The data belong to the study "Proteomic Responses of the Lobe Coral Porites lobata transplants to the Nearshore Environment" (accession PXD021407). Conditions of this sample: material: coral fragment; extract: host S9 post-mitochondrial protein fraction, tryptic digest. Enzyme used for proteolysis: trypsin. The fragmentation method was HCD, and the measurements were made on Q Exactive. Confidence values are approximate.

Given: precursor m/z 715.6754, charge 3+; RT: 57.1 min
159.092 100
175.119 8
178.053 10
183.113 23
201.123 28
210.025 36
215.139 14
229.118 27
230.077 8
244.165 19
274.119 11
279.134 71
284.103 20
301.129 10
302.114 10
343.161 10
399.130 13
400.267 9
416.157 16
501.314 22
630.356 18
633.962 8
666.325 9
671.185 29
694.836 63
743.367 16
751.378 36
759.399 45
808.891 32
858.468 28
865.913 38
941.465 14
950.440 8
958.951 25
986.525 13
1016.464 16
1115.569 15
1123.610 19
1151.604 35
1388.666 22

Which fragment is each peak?
ion	m/z
y2	244.165
y3	400.267
y4	501.314
y5	630.356
y6	759.399
y7	858.468
y8	986.525
y9	1115.569
y11^2	666.325
y12	1388.666
y12^2	694.836
y13^2	751.378
y14^2	808.891
y15^2	865.913
y16^2	958.951
y17^2	1016.464
b2	229.118
y16-NH3^2	950.440
a2	201.123
int. ND	230.077
int. DW-CO	274.119
int. WN	301.129
int. DW	302.114
int. NDL	343.161
int. DWN	416.157
Imm-W	159.092

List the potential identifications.
1) LDWNDLGSEEQVEETRPK: 0.99

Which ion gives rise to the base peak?
mz=159.092; ion=Imm-W; description=the immonium ion of tryptophan

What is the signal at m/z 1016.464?
mz=1016.464; ion=y17^2; description=the last 17 residues (DWNDLGSEEQVEETRPK), charge 2+

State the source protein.
Failed axon connections protein (PLOB_00025530, A0ABN8NQE3), residues 298 to 315.

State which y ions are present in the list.
y2, y3, y4, y5, y6, y7, y8, y9, y11, y12, y13, y14, y15, y16 and y17.